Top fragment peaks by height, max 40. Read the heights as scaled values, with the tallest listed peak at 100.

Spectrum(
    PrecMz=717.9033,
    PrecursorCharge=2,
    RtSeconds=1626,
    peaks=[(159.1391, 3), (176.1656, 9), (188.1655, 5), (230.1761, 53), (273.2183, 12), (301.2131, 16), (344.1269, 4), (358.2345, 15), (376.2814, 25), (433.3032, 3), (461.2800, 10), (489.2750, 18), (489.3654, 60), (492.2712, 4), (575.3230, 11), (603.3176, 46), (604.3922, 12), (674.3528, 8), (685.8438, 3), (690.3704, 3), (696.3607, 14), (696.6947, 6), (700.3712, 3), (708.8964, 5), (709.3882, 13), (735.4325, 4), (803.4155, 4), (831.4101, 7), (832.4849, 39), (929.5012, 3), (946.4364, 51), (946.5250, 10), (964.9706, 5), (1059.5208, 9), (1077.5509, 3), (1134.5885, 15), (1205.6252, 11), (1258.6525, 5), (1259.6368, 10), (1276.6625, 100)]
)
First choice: [+229.1629]-AGMNPMDLK[+229.1629]
Match confidence: high, 99%
Modified residues: a TMT 6/10/11-plex tag on the N-terminus and a TMT 6/10/11-plex tag on K9
Elemental formula: C56[13C]8H109N13[15N]2O17S2
Monoisotopic mass: 1433.7776 Da
Error: +10.0 ppm
Intensity explained: 61%
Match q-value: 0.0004
Organism: Escherichia coli
Neutral mass: 1433.792 Da
Peptide ends: one end was not made by the enzyme
Annotation:
| m/z | ion |
|---|---|
| 489.3654 | y2 |
| 946.4364 | b7 |
| 603.3176 | b4 |
| 832.4849 | y5 |
| 376.2814 | y1 |
| 489.2750 | b3 |
| 301.2131 | b1 |
| 1134.5885 | y8 |
| 358.2345 | b2 |
| 709.3882 | parent-NH3(2+) |
| 604.3922 | y3 |
| 273.2183 | a1 |
| 575.3230 | a4 |
| 461.2800 | a3 |
| 946.5250 | y6 |
| 1059.5208 | b8 |
| 831.4101 | b6 |
| 708.8964 | parent-H2O(2+) |
| 735.4325 | y4 |
| 803.4155 | a6 |
| 1077.5509 | y7 |
| 700.3712 | b5 |
| 929.5012 | y6-NH3 |

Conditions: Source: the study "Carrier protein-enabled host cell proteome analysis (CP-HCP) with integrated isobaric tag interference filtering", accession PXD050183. This one is from Escherichia coli. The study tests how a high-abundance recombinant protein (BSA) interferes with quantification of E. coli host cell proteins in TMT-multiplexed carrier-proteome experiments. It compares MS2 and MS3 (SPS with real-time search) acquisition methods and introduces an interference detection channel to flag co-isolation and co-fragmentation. DH5-alpha E. coli grown in LB, lysed, trypsin-digested, TMT-labelled and multiplexed with varying carrier proteome and BSA; analysed on Orbitrap Fusion by data-dependent MS2 or SPS-MS3 with real-time search. Recorded for this sample: strain: DH5-alpha; material: cell lysate digest; medium: LB broth. Digestion was done with trypsin. Setup: Orbitrap Fusion, HCD.